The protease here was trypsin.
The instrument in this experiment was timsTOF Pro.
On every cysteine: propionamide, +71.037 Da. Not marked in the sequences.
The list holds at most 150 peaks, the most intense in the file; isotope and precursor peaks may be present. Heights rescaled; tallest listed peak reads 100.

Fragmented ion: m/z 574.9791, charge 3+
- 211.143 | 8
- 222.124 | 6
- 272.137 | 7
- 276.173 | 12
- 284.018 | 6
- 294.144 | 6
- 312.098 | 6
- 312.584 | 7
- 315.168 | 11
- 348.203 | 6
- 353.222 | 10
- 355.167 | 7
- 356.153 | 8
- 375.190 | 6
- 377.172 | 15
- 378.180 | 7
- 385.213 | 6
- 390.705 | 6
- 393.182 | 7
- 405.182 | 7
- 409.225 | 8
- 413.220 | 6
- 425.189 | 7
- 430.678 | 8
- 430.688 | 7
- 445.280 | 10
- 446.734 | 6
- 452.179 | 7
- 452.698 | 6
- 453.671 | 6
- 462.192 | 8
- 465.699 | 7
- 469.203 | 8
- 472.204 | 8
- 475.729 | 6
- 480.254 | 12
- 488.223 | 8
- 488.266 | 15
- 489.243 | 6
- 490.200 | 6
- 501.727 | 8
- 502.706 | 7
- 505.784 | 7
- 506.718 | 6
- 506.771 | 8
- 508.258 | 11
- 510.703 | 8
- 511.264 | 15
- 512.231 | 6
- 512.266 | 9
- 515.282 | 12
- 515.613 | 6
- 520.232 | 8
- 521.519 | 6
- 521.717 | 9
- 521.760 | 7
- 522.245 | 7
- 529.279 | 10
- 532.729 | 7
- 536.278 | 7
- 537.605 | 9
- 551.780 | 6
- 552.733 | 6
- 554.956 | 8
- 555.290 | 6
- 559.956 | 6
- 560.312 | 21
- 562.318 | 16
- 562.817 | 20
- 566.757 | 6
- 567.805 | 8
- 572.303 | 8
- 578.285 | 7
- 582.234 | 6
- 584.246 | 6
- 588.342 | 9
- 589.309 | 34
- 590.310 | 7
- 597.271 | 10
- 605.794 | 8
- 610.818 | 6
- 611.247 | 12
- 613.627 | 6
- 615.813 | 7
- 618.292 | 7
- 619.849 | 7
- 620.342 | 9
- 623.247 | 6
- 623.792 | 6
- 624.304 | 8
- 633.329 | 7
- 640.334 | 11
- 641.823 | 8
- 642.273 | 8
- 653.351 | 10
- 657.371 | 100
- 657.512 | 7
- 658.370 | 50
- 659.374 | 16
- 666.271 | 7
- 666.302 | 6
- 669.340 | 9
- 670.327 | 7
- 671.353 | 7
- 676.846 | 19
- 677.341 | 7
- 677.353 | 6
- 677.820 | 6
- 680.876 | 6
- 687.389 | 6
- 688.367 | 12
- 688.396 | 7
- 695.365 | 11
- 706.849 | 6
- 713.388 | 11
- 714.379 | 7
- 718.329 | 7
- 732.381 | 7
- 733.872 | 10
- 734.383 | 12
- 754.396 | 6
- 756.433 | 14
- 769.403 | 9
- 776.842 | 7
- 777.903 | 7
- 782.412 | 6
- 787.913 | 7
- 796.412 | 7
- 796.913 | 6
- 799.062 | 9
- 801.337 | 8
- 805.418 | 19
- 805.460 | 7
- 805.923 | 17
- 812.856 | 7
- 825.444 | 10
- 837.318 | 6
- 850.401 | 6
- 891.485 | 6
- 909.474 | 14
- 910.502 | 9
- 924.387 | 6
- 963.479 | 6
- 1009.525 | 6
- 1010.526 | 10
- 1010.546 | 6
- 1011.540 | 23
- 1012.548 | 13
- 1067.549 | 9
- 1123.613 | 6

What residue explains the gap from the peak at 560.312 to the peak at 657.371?
Spacing 97.059 -> proline (P), residue mass 97.053.

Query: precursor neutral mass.
Multiplying (m/z − 1.00728) by 3 gives a neutral mass of 1721.915 Da.

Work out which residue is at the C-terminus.
It is lysine (K).

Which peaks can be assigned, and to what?
353.222 is b4-H2O, 446.734 is y9-NH3^2, 475.729 is b9-NH3^2, 560.312 is y6, 562.318 is y11^2, 562.817 is y11^2 M+1, 610.818 is b12^2, 640.334 is y7-NH3, 657.371 is y7, 658.370 is y7 M+1, 659.374 is y7 M+2, 676.846 is y13^2, 677.341 is y13^2 M+1, 677.353 is y13^2 M+1, 695.365 is b7-H2O, 713.388 is b7, 756.433 is y8, 796.412 is b8-H2O, 805.418 is y16^2, 805.923 is y16^2 M+1, 909.474 is y9, 1010.526 is y10, 1123.613 is y11

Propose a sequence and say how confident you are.
IGSLDNITH(ox)VPGGGNKK - 90%